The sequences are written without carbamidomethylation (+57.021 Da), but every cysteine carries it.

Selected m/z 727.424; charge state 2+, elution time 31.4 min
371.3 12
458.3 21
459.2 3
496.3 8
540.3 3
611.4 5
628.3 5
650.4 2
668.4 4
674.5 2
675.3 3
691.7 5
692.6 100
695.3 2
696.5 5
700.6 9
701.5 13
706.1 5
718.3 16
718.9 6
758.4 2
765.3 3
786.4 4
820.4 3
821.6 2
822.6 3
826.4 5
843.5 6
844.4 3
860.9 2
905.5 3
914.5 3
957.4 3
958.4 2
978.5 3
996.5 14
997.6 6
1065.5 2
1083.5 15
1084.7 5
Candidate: DIIVVAGGTGLSPVR
How sure: fairly high
Modified residues: none
Calculated monoisotopic mass: 1452.8300 Da
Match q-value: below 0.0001
Precursor neutral mass: 1452.833 Da
Order taken from the database: D1-V5, G8-T9, G10-L11, P13-R15
Annotation: y3 371.3, y4 458.3, y6 628.3, y8 786.4, y9 843.5, y10 914.5, b5 540.3, b7 668.4, b11 996.5, b12 1083.5, b7-H2O 650.4, b11-H2O 978.5, b12-H2O 1065.5, precursor-H2O++ 718.3, y4 isotope 459.2, y9 isotope 844.4, b11 isotope 997.6, b12 isotope 1084.7

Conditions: The material is from Eubacterium limosum. Experimental condition: strain: ATCC 8486; genome: CP019962.1; material: cells; treatment: gamma-butyrobetaine as growth substrate; dose: 50 mM; medium: defined anaerobic low salt medium. The proteins had been digested by trypsin. Data acquired on Orbitrap Fusion. Low-resolution MS/MS; allow 0.5 m/z on fragment masses.